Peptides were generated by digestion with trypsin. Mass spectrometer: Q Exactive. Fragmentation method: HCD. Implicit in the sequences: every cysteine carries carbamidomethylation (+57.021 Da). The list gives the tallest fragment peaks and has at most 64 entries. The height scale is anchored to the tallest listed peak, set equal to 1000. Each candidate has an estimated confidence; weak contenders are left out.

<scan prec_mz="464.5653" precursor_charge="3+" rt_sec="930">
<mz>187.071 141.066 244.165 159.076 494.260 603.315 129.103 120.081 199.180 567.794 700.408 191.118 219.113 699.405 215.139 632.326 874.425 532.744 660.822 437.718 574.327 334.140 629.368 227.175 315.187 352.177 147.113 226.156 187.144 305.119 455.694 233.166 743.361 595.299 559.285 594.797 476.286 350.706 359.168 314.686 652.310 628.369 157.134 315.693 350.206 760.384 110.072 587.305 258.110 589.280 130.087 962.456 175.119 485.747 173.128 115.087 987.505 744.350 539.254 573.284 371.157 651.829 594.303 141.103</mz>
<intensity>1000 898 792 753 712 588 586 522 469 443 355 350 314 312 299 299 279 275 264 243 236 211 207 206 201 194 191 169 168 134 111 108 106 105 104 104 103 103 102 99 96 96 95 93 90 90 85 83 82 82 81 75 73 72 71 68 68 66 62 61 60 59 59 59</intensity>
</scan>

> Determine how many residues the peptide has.
Residues: 12.

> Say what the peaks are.
immonium H 110.07, immonium F 120.08, y(1)-H2O 129.10, y(1)-NH3 130.09, y(1) 147.11, a(2) 159.08, b(2) 187.07, y(3)^2 191.12, internal AF 219.11, y(2)-H2O 226.16, y(2) 244.17, b(3) 258.11, internal DAF 334.14, y(7)^2 437.72, y(8)-NH3^2 485.75, y(8)^2 494.26, y(9)-NH3^2 559.29, y(9)^2 567.79, y(10)-NH3^2 594.80, y(10)-NH3^2 iso1 595.30, y(10)^2 603.32, y(5) 632.33, y(11)-NH3^2 652.31, y(11)^2 660.82, y(6)-NH3 743.36, y(6) 760.38, y(7) 874.43, y(8) 987.51

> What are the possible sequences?
ADAFLNQHNHPK, probability 99%

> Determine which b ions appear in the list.
b2 and b3.

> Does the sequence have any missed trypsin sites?
None were missed.